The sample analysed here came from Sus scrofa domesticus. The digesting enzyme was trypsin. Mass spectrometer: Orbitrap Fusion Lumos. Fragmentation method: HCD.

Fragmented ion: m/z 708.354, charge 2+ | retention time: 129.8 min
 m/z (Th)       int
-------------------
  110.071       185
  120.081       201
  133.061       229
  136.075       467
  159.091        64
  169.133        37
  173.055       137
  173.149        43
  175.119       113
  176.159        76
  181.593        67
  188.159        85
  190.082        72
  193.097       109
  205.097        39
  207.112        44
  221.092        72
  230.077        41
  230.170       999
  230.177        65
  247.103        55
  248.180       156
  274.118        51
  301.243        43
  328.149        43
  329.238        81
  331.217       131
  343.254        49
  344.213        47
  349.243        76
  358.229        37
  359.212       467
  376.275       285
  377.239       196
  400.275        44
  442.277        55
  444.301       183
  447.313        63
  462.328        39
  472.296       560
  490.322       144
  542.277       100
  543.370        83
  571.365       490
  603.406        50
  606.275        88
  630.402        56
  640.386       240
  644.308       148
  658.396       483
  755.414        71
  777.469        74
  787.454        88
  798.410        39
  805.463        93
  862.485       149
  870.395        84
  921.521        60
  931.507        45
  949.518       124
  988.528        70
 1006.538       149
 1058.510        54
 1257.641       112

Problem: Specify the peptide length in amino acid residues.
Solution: Length: 12 residues.

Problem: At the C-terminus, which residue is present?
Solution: Asparagine [N].

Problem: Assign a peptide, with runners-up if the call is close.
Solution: (tmt)-EIVSFGSGYGGN
Reliability: 0.99

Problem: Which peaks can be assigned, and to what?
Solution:
133.061: y1
190.082: y2
247.103: y3
359.212: b1
472.296: b2
571.365: b3
658.396: b4
805.463: b5
862.485: b6
949.518: b7
1006.538: b8
173.055: y2-NH3
230.077: y3-NH3
640.386: b4-H2O
787.454: b5-H2O
931.507: b7-H2O
988.528: b8-H2O
331.217: a1
444.301: a2
543.370: a3
630.402: a4
777.469: a5
921.521: a7
193.097: int GY-CO
205.097: int FG
221.092: int GY
120.081: imm. F
136.075: imm. Y
230.170: cleaved tag

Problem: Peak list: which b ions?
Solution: b1, b2, b3, b4, b5, b6, b7 and b8.